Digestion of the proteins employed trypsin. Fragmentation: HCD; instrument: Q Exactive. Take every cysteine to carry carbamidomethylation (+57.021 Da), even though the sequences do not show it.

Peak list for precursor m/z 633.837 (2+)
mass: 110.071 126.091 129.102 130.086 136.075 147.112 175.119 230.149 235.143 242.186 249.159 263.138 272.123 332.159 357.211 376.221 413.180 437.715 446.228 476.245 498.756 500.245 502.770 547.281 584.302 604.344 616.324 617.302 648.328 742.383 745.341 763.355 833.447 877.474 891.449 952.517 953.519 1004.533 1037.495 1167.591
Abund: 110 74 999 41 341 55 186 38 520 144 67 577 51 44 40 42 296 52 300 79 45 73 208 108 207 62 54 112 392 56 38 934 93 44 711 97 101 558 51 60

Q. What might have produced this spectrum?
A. VYLKDTATAER
Assignment confidence: 99%

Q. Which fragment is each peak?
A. 136.08 is immonium Y | 175.12 is y1 | 235.14 is a2 | 242.19 is internal LK | 263.14 is b2 | 357.21 is internal LKD | 376.22 is b3 | 437.72 is y8-NH3++ | 446.23 is y8++ | 476.25 is y4 | 502.77 is y9++ | 547.28 is y5 | 584.30 is y10++ | 648.33 is y6 | 745.34 is y7-H2O | 763.36 is y7 | 891.45 is y8 | 1004.53 is y9 | 1167.59 is y10

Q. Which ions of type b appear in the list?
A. b2 and b3.